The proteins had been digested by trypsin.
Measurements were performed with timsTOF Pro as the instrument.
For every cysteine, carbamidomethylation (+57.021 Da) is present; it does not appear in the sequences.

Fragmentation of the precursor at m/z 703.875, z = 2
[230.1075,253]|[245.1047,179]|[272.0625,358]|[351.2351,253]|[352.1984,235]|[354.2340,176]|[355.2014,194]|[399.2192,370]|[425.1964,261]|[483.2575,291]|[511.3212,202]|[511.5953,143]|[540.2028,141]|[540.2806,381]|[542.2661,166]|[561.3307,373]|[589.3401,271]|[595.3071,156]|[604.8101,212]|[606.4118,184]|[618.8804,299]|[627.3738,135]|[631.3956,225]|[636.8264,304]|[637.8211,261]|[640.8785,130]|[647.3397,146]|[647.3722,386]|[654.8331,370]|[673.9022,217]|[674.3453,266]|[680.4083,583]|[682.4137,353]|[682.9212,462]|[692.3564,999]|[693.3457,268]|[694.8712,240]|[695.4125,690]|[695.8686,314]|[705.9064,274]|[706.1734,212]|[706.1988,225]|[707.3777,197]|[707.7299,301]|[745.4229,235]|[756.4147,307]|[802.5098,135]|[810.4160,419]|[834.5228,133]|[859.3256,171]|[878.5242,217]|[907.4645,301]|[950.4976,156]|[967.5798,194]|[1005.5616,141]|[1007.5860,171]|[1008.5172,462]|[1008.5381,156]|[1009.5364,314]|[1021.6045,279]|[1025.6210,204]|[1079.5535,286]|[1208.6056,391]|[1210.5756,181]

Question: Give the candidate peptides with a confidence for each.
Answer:
  VVEATSKPGLYDK (99%)

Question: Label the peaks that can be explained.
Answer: 425.1964 y(3) +YDK | 595.3071 y(5) +GL | 692.3564 y(6) +P | 907.4645 y(8) +SK | 1008.5381 y(9) +T | 1079.5535 y(10) +A | 540.2806 y(10)^2 | 1208.6056 y(11) +E | 604.8101 y(11)^2 | 399.2192 b(4) | 674.3453 y(6)-18 | 483.2575 b(10)-17^2 | 694.8712 precursor-18^2

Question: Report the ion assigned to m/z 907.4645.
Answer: It is y(8) at m/z 907.4645: the last 8 residues (SKPGLYDK), charge 1+.